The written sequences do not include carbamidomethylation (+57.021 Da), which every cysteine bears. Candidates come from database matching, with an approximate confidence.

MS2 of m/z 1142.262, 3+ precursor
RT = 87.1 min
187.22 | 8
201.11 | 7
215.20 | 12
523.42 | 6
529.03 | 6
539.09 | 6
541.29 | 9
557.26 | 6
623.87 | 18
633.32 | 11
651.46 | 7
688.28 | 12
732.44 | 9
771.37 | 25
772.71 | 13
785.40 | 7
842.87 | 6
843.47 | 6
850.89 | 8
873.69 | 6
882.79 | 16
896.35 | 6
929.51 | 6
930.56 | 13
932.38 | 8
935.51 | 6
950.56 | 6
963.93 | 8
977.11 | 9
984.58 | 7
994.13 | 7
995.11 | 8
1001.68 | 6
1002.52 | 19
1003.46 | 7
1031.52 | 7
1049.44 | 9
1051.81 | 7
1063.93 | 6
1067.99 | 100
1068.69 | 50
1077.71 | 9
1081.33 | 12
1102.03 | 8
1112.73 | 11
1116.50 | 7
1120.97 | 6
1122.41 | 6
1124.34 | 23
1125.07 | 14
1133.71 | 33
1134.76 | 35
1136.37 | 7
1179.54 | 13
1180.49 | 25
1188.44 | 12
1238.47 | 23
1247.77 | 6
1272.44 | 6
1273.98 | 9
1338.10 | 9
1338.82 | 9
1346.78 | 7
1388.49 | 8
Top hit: no confident match

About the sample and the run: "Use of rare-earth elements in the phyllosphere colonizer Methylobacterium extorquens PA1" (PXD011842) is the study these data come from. The specimen is from Methylorubrum extorquens PA1. The sample: strain: PA1; material: bacterial cells. Protease for the digest: trypsin. Fragment spectra were generated by HCD and measured on Orbitrap Fusion. The fragment scans are low resolution (about ±0.5 m/z).